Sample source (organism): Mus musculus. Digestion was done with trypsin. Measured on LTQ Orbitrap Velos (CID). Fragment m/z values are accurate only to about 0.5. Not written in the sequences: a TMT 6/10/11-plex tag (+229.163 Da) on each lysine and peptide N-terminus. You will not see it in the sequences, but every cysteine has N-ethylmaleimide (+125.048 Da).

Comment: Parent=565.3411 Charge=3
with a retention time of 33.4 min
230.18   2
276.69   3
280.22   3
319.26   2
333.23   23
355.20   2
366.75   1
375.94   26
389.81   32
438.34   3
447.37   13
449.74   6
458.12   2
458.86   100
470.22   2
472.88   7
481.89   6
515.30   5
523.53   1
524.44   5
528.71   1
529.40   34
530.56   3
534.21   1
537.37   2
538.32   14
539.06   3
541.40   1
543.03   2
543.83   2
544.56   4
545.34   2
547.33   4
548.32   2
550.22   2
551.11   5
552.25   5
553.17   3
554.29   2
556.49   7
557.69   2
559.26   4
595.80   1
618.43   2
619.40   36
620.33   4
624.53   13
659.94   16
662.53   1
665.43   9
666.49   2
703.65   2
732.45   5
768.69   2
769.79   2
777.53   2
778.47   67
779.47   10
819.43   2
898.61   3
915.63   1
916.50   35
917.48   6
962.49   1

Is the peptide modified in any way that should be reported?
Negative.

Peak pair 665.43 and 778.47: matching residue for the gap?
A gap of 113.04 fits leucine or isoleucine (L/I), residue mass 113.08.

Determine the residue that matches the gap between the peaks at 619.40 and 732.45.
A gap of 113.05 fits leucine or isoleucine (L/I), residue mass 113.08.

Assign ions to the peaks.
y(2) +AK at 447.37 | y(4) +GD at 619.40 | y(5) +L at 732.45 | y(6) +S at 819.43 | y(7) +P at 916.50 | y(7)^2 at 458.86 | y(8)^2 +I at 515.30 | b(3) +HGQ at 552.25 | b(3)^2 at 276.69 | b(4) +L at 665.43 | b(4)^2 at 333.23 | b(5) +I at 778.47 | b(5)^2 at 389.81 | b(6)^2 +P at 438.34 | b(7)^2 +S at 481.89 | b(8)^2 +L at 538.32 | b(10)^2 +GD at 624.53 | b(11)^2 +A at 659.94 | b(8)-18^2 at 529.40 | y(4) 13C at 620.33 | b(4) 13C at 666.49 | b(5) 13C at 779.47 | y(7) 13C at 917.48

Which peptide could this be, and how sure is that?
HGQLIPSLGDAK, 99%